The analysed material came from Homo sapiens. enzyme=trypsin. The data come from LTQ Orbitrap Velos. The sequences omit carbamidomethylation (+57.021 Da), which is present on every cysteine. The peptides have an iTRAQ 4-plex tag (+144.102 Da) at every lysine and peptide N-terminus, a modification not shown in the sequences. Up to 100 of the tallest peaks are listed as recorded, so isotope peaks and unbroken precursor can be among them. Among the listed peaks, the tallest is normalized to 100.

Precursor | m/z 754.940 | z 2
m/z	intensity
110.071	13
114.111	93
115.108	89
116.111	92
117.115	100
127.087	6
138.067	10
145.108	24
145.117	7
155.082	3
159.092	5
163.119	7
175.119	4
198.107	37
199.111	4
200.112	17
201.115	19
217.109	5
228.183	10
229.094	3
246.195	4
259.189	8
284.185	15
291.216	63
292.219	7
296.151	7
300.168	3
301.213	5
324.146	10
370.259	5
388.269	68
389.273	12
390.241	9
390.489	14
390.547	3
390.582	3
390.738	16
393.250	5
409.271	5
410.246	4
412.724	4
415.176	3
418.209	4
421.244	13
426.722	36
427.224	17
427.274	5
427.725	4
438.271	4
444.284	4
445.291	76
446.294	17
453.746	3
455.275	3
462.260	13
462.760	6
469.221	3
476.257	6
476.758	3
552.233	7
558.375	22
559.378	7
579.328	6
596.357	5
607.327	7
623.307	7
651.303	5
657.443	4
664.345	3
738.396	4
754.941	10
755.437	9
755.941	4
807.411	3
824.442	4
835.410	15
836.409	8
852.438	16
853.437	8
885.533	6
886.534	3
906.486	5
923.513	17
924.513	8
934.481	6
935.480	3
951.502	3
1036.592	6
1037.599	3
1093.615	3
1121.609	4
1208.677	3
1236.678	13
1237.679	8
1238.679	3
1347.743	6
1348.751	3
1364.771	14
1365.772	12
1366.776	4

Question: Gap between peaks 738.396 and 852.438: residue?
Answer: Taking the difference yields 114.042, in agreement with asparagine (N), residue mass 114.043.

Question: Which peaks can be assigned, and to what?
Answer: y1 = 291.216, y2 = 388.269, y3 = 445.291, y4 = 558.375, y5 = 657.443, y8 = 885.533, y10 = 1208.677, b1 = 301.213, b2 = 438.271, b5 = 738.396, b6 = 852.438, b6^2+ = 426.722, b7 = 951.502, b7^2+ = 476.257, b9 = 1121.609, y2-H2O = 370.259, b2-NH3 = 421.244, b3-NH3 = 607.327, b4-NH3 = 664.345, b6-NH3 = 835.410, b6-NH3^2+ = 418.209, b7-NH3 = 934.481, a3 = 596.357, a6 = 824.442, a7 = 923.513, a9 = 1093.615, precursor^2+ = 754.941, int GP-CO = 127.087, int GP = 155.082, int GGN = 229.094, int HW-CO = 296.151, int HW = 324.146, int WGGN = 415.176, imm. H = 110.071, imm. W = 159.092, reporter ion = 114.111, reporter ion = 115.108, reporter ion = 116.111, reporter ion = 117.115, y1 M+1 = 292.219, y2 M+1 = 389.273, b6^2+ M+1 = 427.224, b6^2+ M+2 = 427.725, y3 M+1 = 446.294, b7^2+ M+1 = 476.758, y4 M+1 = 559.378, precursor^2+ M+1 = 755.437, precursor^2+ M+2 = 755.941, b6-NH3 M+1 = 836.409, b6 M+1 = 853.437, y8 M+1 = 886.534, a7 M+1 = 924.513, b7-NH3 M+1 = 935.480

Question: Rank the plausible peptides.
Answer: RHWGGNVLGPK
Assignment confidence: 0.99
Alternatives: none found

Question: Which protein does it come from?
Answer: Large ribosomal subunit protein eL8 (RPL7A, P62424), residues 235 to 245.

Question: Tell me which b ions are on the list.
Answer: b1, b2, b5, b6, b7 and b9.